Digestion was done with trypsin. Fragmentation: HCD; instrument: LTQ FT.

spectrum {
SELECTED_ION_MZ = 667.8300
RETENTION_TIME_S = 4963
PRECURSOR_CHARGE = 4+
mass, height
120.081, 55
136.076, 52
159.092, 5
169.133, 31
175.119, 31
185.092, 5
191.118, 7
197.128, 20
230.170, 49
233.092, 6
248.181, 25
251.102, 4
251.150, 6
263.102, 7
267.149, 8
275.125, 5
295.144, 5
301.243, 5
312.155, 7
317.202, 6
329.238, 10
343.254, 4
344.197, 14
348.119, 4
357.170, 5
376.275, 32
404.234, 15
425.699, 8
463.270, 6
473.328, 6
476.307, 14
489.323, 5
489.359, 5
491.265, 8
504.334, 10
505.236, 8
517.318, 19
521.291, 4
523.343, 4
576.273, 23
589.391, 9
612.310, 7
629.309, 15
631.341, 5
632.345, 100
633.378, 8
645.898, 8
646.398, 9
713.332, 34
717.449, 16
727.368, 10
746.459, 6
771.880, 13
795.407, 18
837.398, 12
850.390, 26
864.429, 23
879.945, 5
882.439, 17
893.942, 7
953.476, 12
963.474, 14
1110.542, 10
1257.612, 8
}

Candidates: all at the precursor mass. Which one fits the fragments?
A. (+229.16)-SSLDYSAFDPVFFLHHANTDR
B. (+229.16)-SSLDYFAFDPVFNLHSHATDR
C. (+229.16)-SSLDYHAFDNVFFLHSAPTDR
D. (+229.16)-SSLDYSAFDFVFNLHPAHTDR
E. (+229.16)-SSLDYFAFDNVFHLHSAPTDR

Answer A: (+229.16)-SSLDYSAFDPVFFLHHANTDR. The number of matched b and y ions is 20 for A, 7 for B, 6 for C, 10 for D and 7 for E.

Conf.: confident
Fragment ions: 632.345 [b4] | 120.081 [imm F] | 136.076 [imm Y] | 230.170 [whole tag] | 713.332 [y6] | 169.133 [internal PV-CO] | 175.119 [y1] | 850.390 [y7] | 576.273 [y5] | 864.429 [b6-H2O] | 197.128 [internal PV] | 517.318 [b3] | 795.407 [b5] | 882.439 [b6] | 404.234 [b2] | 629.309 [y10^2+] | 344.197 [internal PVF] | 963.474 [y8] | 953.476 [b7] | 727.368 [y12^2+] | 1110.542 [y9] | 1257.612 [y10] | 425.699 [y7^2+] | 505.236 [y4] | 267.149 [internal FF-CO] | 491.265 [internal PVFF] | 893.942 [y15^2+] | 263.102 [internal FD] | 312.155 [internal DPV] | 317.202 [b1] | 251.150 [internal LH] | 233.092 [internal YS-H2O] | 295.144 [internal FF] | 357.170 [y6^2+] | 275.125 [internal HH] | 489.323 [a3] | 251.102 [internal YS]